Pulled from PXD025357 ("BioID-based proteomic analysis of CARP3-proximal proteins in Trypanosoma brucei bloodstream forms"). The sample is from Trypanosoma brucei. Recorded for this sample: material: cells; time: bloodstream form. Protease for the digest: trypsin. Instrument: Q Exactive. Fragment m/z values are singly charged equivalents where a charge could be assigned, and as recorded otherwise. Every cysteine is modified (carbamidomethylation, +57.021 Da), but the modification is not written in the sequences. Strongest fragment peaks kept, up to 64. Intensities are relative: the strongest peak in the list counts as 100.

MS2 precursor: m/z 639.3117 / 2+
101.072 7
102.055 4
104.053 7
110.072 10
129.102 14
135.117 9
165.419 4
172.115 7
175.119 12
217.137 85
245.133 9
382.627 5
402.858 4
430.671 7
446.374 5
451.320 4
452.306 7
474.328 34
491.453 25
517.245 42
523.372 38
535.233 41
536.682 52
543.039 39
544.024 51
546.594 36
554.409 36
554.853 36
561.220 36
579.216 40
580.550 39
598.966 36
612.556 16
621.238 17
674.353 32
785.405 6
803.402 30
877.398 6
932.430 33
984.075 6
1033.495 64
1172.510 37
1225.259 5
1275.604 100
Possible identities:
#1 MLTEEGNKAER - near certain
Mods: none; Elemental formula: C51H88N16O20S; Mass error: +0.5 ppm; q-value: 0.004; Observed mass: 1276.609 Da
Fragment assignments: 102.06: imm. E, 104.05: imm. M, 175.12: y1, 217.14: a2, 245.13: b2, 517.25: y9++, 674.35: y6, 785.41: y7-H2O, 803.40: y7, 932.43: y8, 1033.50: y9